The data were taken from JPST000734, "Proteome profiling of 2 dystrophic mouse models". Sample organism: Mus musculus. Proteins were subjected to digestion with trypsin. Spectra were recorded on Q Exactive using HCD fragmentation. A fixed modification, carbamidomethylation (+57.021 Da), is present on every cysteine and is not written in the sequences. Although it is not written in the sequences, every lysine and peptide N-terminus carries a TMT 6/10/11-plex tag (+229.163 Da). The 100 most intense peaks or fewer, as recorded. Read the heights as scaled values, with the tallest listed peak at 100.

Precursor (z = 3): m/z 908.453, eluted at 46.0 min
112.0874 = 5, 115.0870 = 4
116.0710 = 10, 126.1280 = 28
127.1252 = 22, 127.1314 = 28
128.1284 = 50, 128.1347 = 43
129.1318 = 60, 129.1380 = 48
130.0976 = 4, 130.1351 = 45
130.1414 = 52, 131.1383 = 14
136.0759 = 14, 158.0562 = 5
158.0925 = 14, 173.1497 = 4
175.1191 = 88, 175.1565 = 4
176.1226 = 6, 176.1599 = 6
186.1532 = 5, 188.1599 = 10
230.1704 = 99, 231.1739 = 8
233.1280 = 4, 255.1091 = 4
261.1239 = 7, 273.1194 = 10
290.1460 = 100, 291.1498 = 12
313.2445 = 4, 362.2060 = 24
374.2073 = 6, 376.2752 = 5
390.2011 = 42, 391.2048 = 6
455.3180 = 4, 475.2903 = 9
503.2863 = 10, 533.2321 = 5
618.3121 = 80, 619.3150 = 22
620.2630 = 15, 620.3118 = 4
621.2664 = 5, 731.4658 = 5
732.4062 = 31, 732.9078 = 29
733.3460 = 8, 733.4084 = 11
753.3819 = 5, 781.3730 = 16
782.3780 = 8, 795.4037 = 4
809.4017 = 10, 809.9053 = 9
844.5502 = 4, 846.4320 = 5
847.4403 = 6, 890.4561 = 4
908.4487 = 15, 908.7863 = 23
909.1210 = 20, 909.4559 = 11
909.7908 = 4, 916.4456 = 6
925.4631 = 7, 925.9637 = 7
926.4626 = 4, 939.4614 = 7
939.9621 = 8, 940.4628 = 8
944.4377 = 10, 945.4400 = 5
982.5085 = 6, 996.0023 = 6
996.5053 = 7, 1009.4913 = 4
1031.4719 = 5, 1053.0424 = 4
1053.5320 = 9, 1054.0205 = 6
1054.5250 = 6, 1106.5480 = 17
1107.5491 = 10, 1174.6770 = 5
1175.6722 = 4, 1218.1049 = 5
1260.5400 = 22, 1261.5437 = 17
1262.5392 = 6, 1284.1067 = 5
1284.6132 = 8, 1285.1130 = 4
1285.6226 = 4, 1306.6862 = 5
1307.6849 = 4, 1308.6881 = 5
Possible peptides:
- CIDYYSGGDKPYLISGADDR (secure, 99%)
Chemical formula: C114[13C]8H185N27[15N]2O39S | Calculated mass: 2722.3314 Da | Bond coverage: 15 of 19 | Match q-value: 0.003 | Taxon: Mus musculus | Observed mass: 2722.337 Da | Stretches of unproven order: G7-D9, G16-D18
Explained peaks:
290.1460 y2
230.1704 whole tag
175.1191 y1
618.3121 b3
129.1318 reporter ion
130.1414 reporter ion
128.1284 reporter ion
129.1380 reporter ion
130.1351 reporter ion
128.1347 reporter ion
390.2011 b1
732.4062 y11 2+
732.9078 y11 2+ iso1
127.1314 reporter ion
126.1280 reporter ion
362.2060 a1
908.7863 precursor 3+ iso1
1260.5400 b9
127.1252 reporter ion
619.3150 b3 iso1
909.1210 precursor 3+ iso2
1106.5480 y10
1261.5437 b9 iso1
781.3730 b4
620.2630 y6
908.4487 precursor 3+
131.1383 reporter ion
158.0925 y1-NH3
136.0759 immonium Y
291.1498 y2 iso1
733.4084 internal DKPY
909.4559 precursor 3+ iso3
273.1194 y2-NH3
1107.5491 y10 iso1
503.2863 b2
809.4017 b10 2+
944.4377 b5
809.9053 b10 2+ iso1
475.2903 a2
782.3780 b4 iso1
939.9621 b12 2+ iso1
231.1739 whole tag iso1
733.3460 y7
940.4628 b12 2+ iso2
939.4614 b12 2+
996.5053 b13 2+ iso1
261.1239 internal PY
996.0023 b13 2+
391.2048 b1 iso1
176.1226 y1 iso1
374.2073 internal PYL
1262.5392 b9 iso2
916.4456 a5
731.4658 internal KPYL
112.0874 immonium R-NH3
533.2321 y5
945.4400 b5 iso1
846.4320 y8
1031.4719 b6
621.2664 y6 iso1
753.3819 a4
455.3180 internal KP
1009.4913 y9
233.1280 internal PY-CO
890.4561 y15 2+